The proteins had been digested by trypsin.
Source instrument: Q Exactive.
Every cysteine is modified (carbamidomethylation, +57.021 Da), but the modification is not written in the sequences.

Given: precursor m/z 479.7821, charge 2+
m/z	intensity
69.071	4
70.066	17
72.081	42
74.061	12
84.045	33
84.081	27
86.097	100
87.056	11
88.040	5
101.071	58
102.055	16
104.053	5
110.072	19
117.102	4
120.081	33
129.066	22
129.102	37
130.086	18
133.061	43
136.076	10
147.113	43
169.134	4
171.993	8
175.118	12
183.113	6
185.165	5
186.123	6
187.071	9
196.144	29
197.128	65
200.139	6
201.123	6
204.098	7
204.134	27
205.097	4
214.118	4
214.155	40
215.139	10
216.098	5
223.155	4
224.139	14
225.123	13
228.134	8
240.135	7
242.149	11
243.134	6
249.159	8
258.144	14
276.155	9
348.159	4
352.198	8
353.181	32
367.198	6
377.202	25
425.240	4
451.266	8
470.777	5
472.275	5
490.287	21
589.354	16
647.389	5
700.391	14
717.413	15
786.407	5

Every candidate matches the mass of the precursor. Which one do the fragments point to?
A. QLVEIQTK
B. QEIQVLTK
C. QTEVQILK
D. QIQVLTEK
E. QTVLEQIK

D
Ion types: b and y; matched: 3 for A, 1 for B, 1 for C, 7 for D and 1 for E.

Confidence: very high
Ion assignments:
ion	m/z
y1	147.11
y2	276.16
y3	377.20
y4	490.29
y5	589.35
y6	717.41
b2	242.15
y1-H2O	129.10
y1-NH3	130.09
y2-H2O	258.14
y4-H2O	472.28
y6-NH3	700.39
b2-H2O	224.14
b2-NH3	225.12
b3-H2O	352.20
b3-NH3	353.18
b4-H2O	451.27
a1	101.07
a2	214.16
p-H2O^2+	470.78
internal LT-H2O	197.13
internal QV-CO	200.14
internal LT	215.14
internal QV	228.13
Imm-V	72.08
Imm-T	74.06
Imm-E-H2O	84.05
Imm-K-NH3	84.08
Imm-L/I	86.10
Imm-E	102.06